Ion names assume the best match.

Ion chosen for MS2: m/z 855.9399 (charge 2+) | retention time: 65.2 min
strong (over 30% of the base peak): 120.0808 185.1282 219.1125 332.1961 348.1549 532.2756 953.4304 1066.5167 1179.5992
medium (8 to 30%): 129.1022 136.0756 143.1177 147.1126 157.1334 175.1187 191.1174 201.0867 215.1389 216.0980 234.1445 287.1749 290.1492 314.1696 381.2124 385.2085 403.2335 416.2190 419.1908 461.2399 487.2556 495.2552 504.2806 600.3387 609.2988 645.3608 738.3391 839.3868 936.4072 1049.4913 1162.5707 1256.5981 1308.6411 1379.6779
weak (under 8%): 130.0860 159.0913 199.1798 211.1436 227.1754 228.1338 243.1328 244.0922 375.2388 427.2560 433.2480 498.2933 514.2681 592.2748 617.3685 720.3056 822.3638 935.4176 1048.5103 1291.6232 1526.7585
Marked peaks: 147.1126: y1 | 234.1445: y2 | 381.2124: y3 | 495.2552: y4 | 609.2988: y5 | 738.3391: y6 | 839.3868: y7 | 953.4304: y8 | 1066.5167: y9 | 1179.5992: y10 | 1308.6411: y11 | 1379.6779: y12 | 1526.7585: y13 | 185.1282: b2 | 332.1961: b3 | 403.2335: b4 | 532.2756: b5 | 645.3608: b6 | 129.1022: y1-H2O | 130.0860: y1-NH3 | 592.2748: y5-NH3 | 822.3638: y7-NH3 | 935.4176: y8-H2O | 936.4072: y8-NH3 | 1048.5103: y9-H2O | 1049.4913: y9-NH3 | 1162.5707: y10-NH3 | 1291.6232: y11-NH3 | 514.2681: b5-H2O | 157.1334: a2 | 375.2388: a4 | 504.2806: a5 | 617.3685: a6 | 191.1174: int. AF-CO | 199.1798: int. IL-CO | 201.0867: int. AE | 215.1389: int. EI-CO | 216.0980: int. NT | 219.1125: int. AF | 227.1754: int. IL | 228.1338: int. LN | 243.1328: int. EI | 244.0922: int. EN | 290.1492: int. AFA | 314.1696: int. AEI | 348.1549: int. FAE | 419.1908: int. AFAE | 427.2560: int. AEIL | 461.2399: int. FAEI | 120.0808: immonium F
Interpretation: LAFAEILNTENNFSK, probability 99%
Formula: C77H119N19O25
Theoretical neutral mass: 1709.8625 Da
Mass error: +1.6 ppm
Intensity explained: 88%
Bond coverage: 13 of 14
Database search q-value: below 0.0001
Species: Phaeodactylum tricornutum

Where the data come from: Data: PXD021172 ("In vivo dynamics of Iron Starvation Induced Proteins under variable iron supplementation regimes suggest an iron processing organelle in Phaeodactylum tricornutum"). The biological material was derived from Phaeodactylum tricornutum. Sample details: material: cells. The digesting enzyme was trypsin. These spectra were measured on Q Exactive Plus.